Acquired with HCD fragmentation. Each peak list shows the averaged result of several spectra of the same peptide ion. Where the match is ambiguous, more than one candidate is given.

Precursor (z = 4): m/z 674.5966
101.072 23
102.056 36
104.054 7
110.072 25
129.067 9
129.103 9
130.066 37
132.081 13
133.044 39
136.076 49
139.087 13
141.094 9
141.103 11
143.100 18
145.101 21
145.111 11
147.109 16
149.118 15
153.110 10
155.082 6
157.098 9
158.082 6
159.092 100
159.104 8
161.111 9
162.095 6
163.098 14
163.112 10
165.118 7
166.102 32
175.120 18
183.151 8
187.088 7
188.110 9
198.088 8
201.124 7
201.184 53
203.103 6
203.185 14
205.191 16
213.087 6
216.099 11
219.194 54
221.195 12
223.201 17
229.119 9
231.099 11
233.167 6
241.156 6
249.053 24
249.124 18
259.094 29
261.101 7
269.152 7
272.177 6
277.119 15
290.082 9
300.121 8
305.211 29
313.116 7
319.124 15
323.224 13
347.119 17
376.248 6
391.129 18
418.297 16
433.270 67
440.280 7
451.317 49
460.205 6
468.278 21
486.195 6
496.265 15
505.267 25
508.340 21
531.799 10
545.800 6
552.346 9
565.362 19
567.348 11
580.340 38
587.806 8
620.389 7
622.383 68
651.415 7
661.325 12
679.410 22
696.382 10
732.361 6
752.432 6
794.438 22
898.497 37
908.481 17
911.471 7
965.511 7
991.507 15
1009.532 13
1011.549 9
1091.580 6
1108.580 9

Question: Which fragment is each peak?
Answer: y1 +K(+304.21) = 451.317 | y2 +G = 508.340 | y3 +G = 565.362 | y4 +G = 622.383 | y6 +FE = 898.497 | b1 +(+304.21)-Q = 433.270 | b2 +F = 580.340 | b3 +V = 679.410 | b4 +D = 794.438 | b5 +N = 908.481 | b6 +T = 1009.532 | b6-H2O = 991.507 | b7-NH3 = 1091.580 | a2 = 552.346 | a3 = 651.415 | int TEC(+57.02) = 391.129 | int C(+57.02)WI = 460.205 | Q immonium = 101.072 | E immonium = 102.056 | C(cam) immonium = 133.044 | W immonium = 159.092 | whole tag = 305.211

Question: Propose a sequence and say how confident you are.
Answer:
- (+304.21)-QFVDNTVTEC(+57.02)WIFEGGGK(+304.21)	99%

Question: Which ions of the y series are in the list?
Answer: y1, y2, y3, y4 and y6.

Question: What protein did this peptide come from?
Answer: ATP-binding protein Uup (uup, P43672), residues 498 to 515.